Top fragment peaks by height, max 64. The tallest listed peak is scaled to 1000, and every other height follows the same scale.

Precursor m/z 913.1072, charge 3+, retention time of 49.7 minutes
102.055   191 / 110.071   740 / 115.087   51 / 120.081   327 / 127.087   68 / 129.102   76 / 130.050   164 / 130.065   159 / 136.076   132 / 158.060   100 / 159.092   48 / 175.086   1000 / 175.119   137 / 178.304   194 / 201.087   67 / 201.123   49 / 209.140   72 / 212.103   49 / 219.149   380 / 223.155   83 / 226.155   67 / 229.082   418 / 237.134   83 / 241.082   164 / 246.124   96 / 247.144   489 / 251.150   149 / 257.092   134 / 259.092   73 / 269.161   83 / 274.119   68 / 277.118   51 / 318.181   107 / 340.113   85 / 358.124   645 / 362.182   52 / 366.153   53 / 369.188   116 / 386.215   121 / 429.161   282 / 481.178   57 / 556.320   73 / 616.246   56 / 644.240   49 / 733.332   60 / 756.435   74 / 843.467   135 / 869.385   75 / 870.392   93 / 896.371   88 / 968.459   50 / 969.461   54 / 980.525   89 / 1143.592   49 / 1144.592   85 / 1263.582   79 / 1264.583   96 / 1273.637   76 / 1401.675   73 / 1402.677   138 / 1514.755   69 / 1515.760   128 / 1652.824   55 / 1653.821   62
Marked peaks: 175.119 y1 +R | 386.215 y3 +PN | 556.320 y5 +GL | 756.435 y7 +SL | 843.467 y8 +S | 980.525 y9 +H | 1143.592 y10 +Y | 1401.675 y12 +EE | 1514.755 y13 +L | 229.082 b2 +[Formyl]-AE | 358.124 b3 +E | 429.161 b4 +A | 369.188 y3-NH3 | 340.113 b3-H2O | 870.392 b16-H2O^2 | 201.087 a2 | 102.055 imm E | 110.071 imm H | 136.076 imm Y
Match: [Formyl]-AEEALASGSELHLEEYHSSLGLPNR
Certainty: 85%
Competing matches: nothing close
Modified residues: formylation on the N-terminus | Chemical formula: C117H181N33O43 | Calculated monoisotopic mass: 2736.2991 Da | Precursor error: +0.2 ppm | Intensity explained: 39% | Cleavages seen: 12 of 24 | Taxon: Scylla paramamosain | Stretches of unproven order: A1-E2, L5-H12, S19-L20, G21-L22, P23-N24

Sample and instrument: The sample derives from Scylla paramamosain. The digest was prepared with trypsin. Instrument used: Orbitrap Fusion Lumos. Fragmentation used: HCD.